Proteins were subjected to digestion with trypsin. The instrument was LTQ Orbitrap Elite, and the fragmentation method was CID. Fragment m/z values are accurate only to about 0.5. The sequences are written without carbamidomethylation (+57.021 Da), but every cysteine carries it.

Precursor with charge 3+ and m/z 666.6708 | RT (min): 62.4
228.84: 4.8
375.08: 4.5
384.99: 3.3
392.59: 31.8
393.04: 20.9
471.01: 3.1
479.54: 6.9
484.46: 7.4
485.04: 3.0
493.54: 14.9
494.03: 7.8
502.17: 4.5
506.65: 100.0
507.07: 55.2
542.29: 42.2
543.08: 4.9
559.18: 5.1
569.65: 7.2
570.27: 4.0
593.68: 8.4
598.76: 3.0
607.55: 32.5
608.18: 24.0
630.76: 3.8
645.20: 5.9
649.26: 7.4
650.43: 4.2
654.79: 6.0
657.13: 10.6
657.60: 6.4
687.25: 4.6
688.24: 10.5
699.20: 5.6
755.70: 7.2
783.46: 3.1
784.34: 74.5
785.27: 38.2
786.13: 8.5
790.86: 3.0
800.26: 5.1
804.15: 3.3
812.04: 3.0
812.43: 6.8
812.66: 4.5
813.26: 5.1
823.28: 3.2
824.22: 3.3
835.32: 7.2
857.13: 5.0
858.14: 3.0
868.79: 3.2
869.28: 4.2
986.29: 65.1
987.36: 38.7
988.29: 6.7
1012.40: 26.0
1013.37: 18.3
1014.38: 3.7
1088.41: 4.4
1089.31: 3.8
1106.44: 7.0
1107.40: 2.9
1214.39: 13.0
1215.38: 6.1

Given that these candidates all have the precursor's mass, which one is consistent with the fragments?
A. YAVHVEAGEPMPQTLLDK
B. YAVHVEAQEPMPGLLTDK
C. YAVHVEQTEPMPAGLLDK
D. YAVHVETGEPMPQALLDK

It is D, YAVHVETGEPMPQALLDK.

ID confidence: 99%
Peaks accounted for:
375.08 → y3
392.59 → y7 2+
471.01 → b4
493.54 → b9 2+
506.65 → y9 2+
542.29 → b10 2+
559.18 → y5
570.27 → b5
607.55 → b11 2+
687.25 → y6
699.20 → b6
784.34 → y7
785.27 → y7 iso1
800.26 → b7
812.43 → b15 2+
868.79 → b16 2+
986.29 → b9
987.36 → b9 iso1
1012.40 → y9
1013.37 → y9 iso1
1214.39 → b11
1215.38 → b11 iso1